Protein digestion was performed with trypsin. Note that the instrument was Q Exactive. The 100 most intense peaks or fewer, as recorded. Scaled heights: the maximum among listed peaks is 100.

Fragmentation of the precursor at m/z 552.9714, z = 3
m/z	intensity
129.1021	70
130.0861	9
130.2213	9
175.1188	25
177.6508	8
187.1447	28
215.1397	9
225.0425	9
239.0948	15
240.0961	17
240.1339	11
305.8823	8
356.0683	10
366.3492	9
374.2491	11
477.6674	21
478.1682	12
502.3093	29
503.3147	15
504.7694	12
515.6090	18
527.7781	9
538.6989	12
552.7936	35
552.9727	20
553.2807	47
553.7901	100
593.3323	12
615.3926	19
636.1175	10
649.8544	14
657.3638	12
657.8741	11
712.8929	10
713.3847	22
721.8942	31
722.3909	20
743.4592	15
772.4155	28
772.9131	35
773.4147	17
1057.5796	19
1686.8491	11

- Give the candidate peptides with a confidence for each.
  LTEQKGEQQIQKAR
ID confidence: very strong

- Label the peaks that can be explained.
  175.1188 [y1]; 187.1447 [a2]; 215.1397 [b2]; 374.2491 [y3]; 502.3093 [y4]; 503.3147 [y4 isotope]; 552.9727 [p³⁺]; 593.3323 [y10²⁺]; 615.3926 [y5]; 657.3638 [b6]; 712.8929 [y12-H2O²⁺]; 713.3847 [y12-NH3²⁺]; 721.8942 [y12²⁺]; 722.3909 [y12²⁺ isotope]; 743.4592 [y6]; 772.4155 [y13²⁺]; 772.9131 [y13²⁺ isotope]; 773.4147 [y13²⁺ 2nd isotope]; 1057.5796 [y9]

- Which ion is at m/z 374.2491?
  The annotation at m/z 374.2491 is y3, which stands for the last 3 residues (KAR), charge 1+.